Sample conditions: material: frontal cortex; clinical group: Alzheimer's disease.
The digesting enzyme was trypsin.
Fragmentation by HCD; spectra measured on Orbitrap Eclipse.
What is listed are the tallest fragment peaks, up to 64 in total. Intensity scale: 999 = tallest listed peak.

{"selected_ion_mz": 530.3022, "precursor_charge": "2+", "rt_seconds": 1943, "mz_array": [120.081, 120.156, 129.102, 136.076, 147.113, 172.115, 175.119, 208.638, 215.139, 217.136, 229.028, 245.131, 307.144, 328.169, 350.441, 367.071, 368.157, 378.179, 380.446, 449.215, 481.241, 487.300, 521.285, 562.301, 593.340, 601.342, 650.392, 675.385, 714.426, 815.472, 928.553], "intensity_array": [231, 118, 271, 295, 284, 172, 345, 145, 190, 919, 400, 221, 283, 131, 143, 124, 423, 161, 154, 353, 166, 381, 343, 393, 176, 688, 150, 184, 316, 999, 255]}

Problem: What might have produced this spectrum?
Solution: MLTINPSKR
Confidence in the match: very strong
Alternatives: n/a

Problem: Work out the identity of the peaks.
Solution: 175.119 -> y1+, 215.139 -> internal LT, 217.136 -> a2+, 245.131 -> b2+, 328.169 -> b3-H2O+, 487.300 -> y4+, 601.342 -> y5+, 714.426 -> y6+, 815.472 -> y7+, 928.553 -> y8+
Probable second peptide in the scan: QQQLLAAC[+57.0215]K [z=2] - 147.113 -> y1+, 307.144 -> y2+, 378.179 -> y3+, 449.215 -> y4+, 562.301 -> y5+, 675.385 -> y6+